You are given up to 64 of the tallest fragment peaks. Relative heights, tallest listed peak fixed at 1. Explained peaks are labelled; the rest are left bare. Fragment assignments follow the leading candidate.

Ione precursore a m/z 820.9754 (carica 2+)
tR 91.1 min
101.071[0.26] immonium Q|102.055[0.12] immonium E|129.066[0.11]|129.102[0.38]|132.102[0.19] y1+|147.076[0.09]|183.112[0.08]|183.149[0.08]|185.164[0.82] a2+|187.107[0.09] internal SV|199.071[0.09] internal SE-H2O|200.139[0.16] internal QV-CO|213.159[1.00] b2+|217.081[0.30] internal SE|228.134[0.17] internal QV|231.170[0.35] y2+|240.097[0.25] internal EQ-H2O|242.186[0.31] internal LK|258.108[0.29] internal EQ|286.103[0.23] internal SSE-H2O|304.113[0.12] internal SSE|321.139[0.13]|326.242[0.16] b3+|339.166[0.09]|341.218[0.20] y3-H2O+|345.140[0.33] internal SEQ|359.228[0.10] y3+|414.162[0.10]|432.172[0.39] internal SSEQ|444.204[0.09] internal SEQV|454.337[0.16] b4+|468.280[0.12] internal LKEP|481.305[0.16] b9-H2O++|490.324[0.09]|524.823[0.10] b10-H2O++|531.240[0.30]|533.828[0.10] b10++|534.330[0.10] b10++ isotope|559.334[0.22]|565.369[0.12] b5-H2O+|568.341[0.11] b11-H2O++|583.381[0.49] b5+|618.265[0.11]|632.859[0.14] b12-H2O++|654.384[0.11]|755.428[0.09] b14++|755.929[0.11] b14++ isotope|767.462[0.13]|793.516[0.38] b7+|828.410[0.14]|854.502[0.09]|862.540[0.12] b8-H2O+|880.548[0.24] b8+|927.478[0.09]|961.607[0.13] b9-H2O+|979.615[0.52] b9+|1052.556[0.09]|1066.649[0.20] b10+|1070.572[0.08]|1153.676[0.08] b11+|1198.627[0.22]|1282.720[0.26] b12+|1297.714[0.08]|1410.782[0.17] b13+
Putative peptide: IVLKEPISVSSEQVL
P(correct): 99%
Calculated mass: 1639.9396 Da
Error: -2.1 ppm
Bonds covered: 12 of 14
Order not shown by the fragments: I1-V2, P6-I7

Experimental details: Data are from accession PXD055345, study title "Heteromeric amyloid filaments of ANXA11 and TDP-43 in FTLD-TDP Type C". This one is from Homo sapiens. Experimental condition: material: prefrontal cortex, sarkosyl-insoluble filament extract; clinical group: FTLD-TDP type C; extract: sarkosyl-insoluble, chymotrypsin digest; fraction: 5. Proteolytic enzyme: chymotrypsin. Acquisition details: instrument Q Exactive Plus, fragmentation HCD.